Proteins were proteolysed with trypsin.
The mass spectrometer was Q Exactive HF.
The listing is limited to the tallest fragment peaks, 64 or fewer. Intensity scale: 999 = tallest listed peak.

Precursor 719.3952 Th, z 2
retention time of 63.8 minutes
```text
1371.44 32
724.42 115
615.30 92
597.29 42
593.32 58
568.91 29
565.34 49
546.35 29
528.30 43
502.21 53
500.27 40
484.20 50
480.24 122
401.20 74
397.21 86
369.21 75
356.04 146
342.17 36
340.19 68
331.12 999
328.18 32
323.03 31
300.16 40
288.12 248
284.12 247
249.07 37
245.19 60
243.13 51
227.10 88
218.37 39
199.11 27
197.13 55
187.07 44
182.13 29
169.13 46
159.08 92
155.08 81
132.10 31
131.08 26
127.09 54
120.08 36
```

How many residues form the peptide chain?
Residue count: 14.

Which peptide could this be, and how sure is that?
{"TGEIVDVPVGPELL": 0.99}

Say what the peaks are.
a2 131.08, y1 132.10, b2 159.08, y2 245.19, internal-GPE 284.12, b3 288.12, internal-GEI 300.16, internal-IVD 328.18, internal-PEL 340.19, internal-GPEL 397.21, b4 401.20, internal-PVGPE 480.24, b5 500.27, y5 528.30, internal-PVGPEL 593.32, b6-H2O 597.29, b6 615.30, y7 724.42

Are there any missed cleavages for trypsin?
There are none.

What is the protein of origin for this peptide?
ATP synthase subunit alpha (Aud_009183, A0A8E0V0K7, Aspergillus udagawae), residues 137 to 150 (other genes whose proteins hold it: 4).

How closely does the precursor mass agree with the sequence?
theoretical_mz=719.3954; error=-0.3 ppm.